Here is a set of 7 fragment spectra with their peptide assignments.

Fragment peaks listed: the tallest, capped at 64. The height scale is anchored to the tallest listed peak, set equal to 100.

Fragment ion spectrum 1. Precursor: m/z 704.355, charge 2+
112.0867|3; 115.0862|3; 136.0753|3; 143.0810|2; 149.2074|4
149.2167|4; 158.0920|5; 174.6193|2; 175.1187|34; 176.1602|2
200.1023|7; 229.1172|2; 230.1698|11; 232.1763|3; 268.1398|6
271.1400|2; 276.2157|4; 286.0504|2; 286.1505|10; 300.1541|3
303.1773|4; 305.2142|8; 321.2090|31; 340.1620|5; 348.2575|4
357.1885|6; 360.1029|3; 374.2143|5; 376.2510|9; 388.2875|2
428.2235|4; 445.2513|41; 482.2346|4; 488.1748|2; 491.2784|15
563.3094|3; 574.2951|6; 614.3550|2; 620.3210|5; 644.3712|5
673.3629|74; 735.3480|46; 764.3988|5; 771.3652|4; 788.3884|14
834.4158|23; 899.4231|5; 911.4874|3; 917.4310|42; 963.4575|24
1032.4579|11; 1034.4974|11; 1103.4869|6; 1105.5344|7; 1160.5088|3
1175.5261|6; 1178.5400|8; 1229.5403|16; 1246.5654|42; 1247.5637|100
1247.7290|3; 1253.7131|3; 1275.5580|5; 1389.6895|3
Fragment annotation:
y1+	175.1187
y2+	303.1773
y3+	374.2143
y4+	445.2513
y5+	574.2951
y6+	673.3629
y7+	788.3884
y8+	917.4310
y9+	1032.4579
b1+	376.2510
b2+	491.2784
b3+	620.3210
b4+	735.3480
b5+	834.4158
b6+	963.4575
b7+	1034.4974
b8+	1105.5344
y1-NH3+	158.0920
y2-NH3+	286.1505
y3-NH3+	357.1885
y4-NH3+	428.2235
y7-NH3+	771.3652
y8-H2O+	899.4231
a1+	348.2575
internal AA-CO	115.0862
internal AA	143.0810
internal AQ	200.1023
internal VE	229.1172
internal AAQ	271.1400
internal VEA	300.1541
internal DED	360.1029
Imm-R-NH3	112.0867
tag ion	305.2142
Putative peptide: [+304.2071]-ADEDVEAAQR, probability 99%

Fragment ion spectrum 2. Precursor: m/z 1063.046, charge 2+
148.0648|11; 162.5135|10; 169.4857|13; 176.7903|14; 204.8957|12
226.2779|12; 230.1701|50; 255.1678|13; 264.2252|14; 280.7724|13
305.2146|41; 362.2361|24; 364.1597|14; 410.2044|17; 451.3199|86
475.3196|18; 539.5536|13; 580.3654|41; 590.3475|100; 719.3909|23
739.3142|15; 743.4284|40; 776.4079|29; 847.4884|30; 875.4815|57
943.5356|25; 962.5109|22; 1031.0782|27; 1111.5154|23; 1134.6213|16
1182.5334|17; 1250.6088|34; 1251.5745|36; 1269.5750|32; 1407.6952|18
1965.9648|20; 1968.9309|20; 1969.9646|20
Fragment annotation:
y1+	451.3199
y2+	580.3654
y3+	743.4284
y5+	943.5356
y8+	1250.6088
b1+	362.2361
b2+	475.3196
b3+	590.3475
b4+	719.3909
b5+	776.4079
b6+	875.4815
b7+	962.5109
b8+	1111.5154
b9+	1182.5334
b10+	1269.5750
b10-H2O+	1251.5745
a6+	847.4884
tag ion	305.2146
Putative peptide: [+304.2071]-GLDEGVSC[+45.9877]ASLYEK[+304.2071], probability 90%

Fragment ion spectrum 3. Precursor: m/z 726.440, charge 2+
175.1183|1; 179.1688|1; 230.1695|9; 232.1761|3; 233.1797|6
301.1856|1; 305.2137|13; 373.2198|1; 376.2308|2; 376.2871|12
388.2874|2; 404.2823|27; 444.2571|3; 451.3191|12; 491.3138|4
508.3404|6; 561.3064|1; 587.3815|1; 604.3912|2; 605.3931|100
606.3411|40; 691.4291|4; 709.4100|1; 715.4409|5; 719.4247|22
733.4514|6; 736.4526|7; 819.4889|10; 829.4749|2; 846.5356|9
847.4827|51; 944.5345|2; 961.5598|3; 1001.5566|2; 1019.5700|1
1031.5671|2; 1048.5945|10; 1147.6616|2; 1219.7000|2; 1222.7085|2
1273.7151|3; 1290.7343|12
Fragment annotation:
y1+	451.3191
y2+	508.3404
y3+	605.3931
y4+	733.4514
y5+	846.5356
y6+	961.5598
y7+	1048.5945
b1+	404.2823
b2+	491.3138
b3+	606.3411
b4+	719.4247
b5+	847.4827
b6+	944.5345
b7+	1001.5566
y3-H2O+	587.3815
y4-H2O+	715.4409
y7-NH3+	1031.5671
b5-H2O+	829.4749
a1+	376.2871
a4+	691.4291
a5+	819.4889
tag ion	305.2137
Putative peptide: [+304.2071]-VSDLQPGK[+304.2071], probability 99%

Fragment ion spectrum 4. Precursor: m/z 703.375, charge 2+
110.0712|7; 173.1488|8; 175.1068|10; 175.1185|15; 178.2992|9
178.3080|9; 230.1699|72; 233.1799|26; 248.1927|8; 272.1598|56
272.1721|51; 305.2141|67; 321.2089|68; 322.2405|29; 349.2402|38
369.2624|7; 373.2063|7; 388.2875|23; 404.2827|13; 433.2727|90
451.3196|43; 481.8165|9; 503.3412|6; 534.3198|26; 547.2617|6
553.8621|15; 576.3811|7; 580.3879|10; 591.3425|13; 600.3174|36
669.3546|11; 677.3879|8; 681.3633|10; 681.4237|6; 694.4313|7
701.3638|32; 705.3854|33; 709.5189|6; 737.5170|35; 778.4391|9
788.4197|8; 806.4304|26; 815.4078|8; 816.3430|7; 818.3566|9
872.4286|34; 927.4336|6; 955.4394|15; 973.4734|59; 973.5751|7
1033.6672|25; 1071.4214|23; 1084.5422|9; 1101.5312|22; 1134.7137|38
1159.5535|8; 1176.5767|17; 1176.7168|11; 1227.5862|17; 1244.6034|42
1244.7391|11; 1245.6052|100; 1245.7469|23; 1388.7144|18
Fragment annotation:
y1+	451.3196
y2+	600.3174
y3+	701.3638
y4+	815.4078
y5+	872.4286
y6+	973.4734
b1+	433.2727
b2+	534.3198
b3+	591.3425
b4+	705.3854
b5+	806.4304
b5-H2O+	788.4197
a4+	677.3879
a5+	778.4391
tag ion	305.2141
Putative peptide: [+304.2071]-QTGNTC[+45.9877]K[+304.2071], probability 90%

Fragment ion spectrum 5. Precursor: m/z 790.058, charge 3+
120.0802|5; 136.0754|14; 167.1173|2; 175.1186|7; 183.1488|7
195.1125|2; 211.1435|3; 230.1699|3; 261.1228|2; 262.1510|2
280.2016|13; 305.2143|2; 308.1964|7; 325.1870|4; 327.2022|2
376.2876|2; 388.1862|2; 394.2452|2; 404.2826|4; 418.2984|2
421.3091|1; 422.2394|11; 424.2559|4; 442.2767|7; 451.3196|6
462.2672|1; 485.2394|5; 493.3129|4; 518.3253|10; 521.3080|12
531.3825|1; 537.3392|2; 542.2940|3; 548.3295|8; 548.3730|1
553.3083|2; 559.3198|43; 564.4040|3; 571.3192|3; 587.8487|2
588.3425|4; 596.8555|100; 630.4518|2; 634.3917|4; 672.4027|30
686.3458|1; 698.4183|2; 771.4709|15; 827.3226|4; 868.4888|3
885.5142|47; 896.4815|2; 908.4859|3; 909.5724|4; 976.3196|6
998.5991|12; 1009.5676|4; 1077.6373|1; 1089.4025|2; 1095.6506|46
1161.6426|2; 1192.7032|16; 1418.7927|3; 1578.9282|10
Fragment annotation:
y1+	451.3196
y2+	564.4040
y5+	909.5724
b4+	827.3226
b5+	976.3196
b6+	1089.4025
Imm-F	120.0802
tag ion	305.2143
Putative peptide: [+304.2071]-DC[+45.9877]EEC[+45.9877]IQLEPTFIK[+304.2071], probability 90%

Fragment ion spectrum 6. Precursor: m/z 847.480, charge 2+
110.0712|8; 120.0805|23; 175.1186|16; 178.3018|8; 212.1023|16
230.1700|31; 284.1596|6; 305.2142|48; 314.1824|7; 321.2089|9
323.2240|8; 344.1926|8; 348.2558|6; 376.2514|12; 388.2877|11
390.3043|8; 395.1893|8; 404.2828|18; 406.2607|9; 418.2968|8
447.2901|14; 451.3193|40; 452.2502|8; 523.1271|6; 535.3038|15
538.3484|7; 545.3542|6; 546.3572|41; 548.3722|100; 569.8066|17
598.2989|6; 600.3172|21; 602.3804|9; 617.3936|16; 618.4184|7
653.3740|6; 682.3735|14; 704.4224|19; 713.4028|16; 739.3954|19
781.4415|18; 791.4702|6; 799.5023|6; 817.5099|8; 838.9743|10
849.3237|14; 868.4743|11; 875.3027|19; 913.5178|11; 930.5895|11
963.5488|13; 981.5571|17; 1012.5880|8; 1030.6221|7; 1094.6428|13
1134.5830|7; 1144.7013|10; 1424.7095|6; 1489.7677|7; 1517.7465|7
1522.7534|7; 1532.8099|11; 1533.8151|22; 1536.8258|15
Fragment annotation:
y1+	451.3193
y2+	600.3172
y3+	713.4028
y5+	913.5178
y6+	1012.5880
b1+	406.2607
b2+	535.3038
b3+	682.3735
b4+	781.4415
b5+	868.4743
b6+	981.5571
b7+	1094.6428
b6-H2O+	963.5488
precursor-NH3++	838.9743
Imm-F	120.0805
tag ion	305.2142
Putative peptide: [+304.2071]-TEFVSLLC[+45.9877]K[+304.2071], probability 90%

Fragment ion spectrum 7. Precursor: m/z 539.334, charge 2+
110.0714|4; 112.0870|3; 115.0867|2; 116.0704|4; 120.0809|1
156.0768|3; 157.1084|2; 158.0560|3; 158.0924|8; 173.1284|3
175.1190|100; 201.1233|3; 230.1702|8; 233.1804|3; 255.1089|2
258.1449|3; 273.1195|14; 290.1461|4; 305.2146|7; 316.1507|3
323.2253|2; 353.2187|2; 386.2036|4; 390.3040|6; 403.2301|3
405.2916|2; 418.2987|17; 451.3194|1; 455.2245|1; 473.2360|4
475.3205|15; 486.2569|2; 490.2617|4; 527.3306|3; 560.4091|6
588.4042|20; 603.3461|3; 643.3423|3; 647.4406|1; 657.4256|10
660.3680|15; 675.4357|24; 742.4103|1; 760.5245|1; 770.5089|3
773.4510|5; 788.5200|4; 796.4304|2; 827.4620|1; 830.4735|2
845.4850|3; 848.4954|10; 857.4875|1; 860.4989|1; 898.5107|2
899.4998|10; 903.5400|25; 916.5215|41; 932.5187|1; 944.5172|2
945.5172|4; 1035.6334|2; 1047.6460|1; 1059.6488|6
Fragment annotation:
y1+	175.1190
y2+	290.1461
y3+	403.2301
y4+	490.2617
y5+	603.3461
y6+	660.3680
b1+	418.2987
b2+	475.3205
b3+	588.4042
b4+	675.4357
b5+	788.5200
b6+	903.5400
y1-H2O+	157.1084
y1-NH3+	158.0924
y2-NH3+	273.1195
y3-NH3+	386.2036
y4-NH3+	473.2360
y6-NH3+	643.3423
b4-H2O+	657.4256
b5-H2O+	770.5089
a1+	390.3040
a3+	560.4091
a4+	647.4406
a5+	760.5245
internal IS-CO	173.1284
internal IS	201.1233
internal GIS	258.1449
internal SLD	316.1507
Imm-R-NH3	112.0870
tag ion	305.2146
Putative peptide: [+304.2071]-LGISLDR, probability 99%

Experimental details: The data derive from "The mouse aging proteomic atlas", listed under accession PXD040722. The sample analysed here came from Mus musculus. Proteins were subjected to digestion with trypsin. Instrument for these spectra: Orbitrap Fusion Lumos.